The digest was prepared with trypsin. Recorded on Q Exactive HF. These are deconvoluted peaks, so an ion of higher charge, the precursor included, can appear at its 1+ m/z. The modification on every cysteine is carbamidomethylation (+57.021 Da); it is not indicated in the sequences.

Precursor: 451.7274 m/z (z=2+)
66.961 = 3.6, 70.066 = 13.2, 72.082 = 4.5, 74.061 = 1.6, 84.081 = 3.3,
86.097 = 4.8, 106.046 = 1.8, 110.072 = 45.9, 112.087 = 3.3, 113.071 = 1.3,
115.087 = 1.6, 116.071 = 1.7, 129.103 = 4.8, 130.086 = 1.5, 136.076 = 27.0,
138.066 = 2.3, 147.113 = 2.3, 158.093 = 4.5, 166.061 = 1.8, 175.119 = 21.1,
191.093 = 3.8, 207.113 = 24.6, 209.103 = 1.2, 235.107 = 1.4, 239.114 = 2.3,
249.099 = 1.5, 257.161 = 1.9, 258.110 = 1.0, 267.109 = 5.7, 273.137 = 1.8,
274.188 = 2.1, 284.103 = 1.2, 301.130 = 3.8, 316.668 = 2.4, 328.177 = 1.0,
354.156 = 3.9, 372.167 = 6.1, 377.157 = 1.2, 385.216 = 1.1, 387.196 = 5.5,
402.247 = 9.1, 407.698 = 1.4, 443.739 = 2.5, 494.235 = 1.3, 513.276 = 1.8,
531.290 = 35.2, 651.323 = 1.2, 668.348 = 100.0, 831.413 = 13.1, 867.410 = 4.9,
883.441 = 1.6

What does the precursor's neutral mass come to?
The m/z less the proton mass (1.00728), all multiplied by 2, is 901.440 Da.

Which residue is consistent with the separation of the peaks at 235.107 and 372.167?
Gap: 137.060 | Match: histidine (H) | Residue mass: 137.059

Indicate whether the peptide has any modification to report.
Modifications to report: none.

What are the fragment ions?
72.082 = immonium V; 110.072 = immonium H; 112.087 = immonium R-NH3; 136.076 = immonium Y; 158.093 = y1-NH3; 175.119 = y1; 207.113 = a2; 235.107 = b2; 239.114 = internal HE-CO; 249.099 = internal HE-H2O; 257.161 = y2-NH3; 258.110 = internal EQ; 267.109 = internal HE; 273.137 = internal YH-CO; 274.188 = y2; 301.130 = internal YH; 354.156 = b3-H2O; 372.167 = b3; 385.216 = y3-NH3; 402.247 = y3; 407.698 = y6-NH3^2; 494.235 = internal HEQV; 513.276 = y4-H2O; 531.290 = y4; 651.323 = y5-NH3; 668.348 = y5; 831.413 = y6

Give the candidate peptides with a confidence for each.
AYHEQVR
Estimated confidence: very high, 99%

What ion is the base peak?
m/z 668.348 corresponds to y5, i.e. the last 5 residues (HEQVR), charge 1+.

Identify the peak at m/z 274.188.
m/z 274.188, ion y2, the last 2 residues (VR), charge 1+.

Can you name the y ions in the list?
y1, y2, y3, y4, y5 and y6.